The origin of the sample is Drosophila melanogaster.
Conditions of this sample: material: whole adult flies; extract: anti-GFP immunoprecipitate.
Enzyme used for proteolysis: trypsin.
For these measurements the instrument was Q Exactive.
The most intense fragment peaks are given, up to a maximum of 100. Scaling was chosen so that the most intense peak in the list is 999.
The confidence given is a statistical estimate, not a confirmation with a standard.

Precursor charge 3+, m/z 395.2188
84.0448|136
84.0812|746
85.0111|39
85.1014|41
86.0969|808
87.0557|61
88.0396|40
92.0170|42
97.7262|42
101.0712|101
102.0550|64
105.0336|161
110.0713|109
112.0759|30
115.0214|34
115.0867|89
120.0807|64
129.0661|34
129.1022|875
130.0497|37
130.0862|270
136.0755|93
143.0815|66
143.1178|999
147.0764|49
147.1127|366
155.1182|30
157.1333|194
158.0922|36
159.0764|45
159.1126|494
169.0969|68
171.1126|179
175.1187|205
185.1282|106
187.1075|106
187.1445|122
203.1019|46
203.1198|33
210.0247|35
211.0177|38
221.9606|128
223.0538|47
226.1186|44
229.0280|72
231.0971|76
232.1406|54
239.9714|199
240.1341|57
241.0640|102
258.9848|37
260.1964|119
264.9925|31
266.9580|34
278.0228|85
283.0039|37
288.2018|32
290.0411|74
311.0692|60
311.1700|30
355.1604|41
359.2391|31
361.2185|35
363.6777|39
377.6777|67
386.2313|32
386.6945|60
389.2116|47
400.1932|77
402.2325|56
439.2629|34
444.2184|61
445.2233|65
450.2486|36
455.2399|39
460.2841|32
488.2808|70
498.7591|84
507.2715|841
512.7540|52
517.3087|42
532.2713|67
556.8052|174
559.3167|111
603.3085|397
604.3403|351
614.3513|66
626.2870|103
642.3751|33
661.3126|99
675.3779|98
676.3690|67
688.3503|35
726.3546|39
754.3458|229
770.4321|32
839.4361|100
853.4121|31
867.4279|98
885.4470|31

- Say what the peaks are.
  84.0448: imm(E-H2O) | 84.0812: imm(K-NH3) | 86.0969: imm(L/I) | 87.0557: imm(N) | 101.0712: imm(Q) | 102.0550: imm(E) | 129.1022: y1-H2O | 130.0862: y1-NH3 | 143.1178: a2 | 147.1127: y1 | 171.1126: b2 | 260.1964: y2 | 355.1604: int PEQ | 389.2116: precursor-H2O+++ | 400.1932: int NER | 450.2486: y7++ | 498.7591: y8-NH3++ | 507.2715: y8++ | 556.8052: y9++ | 614.3513: y5

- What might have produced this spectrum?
  AVNERPEQLK (99%)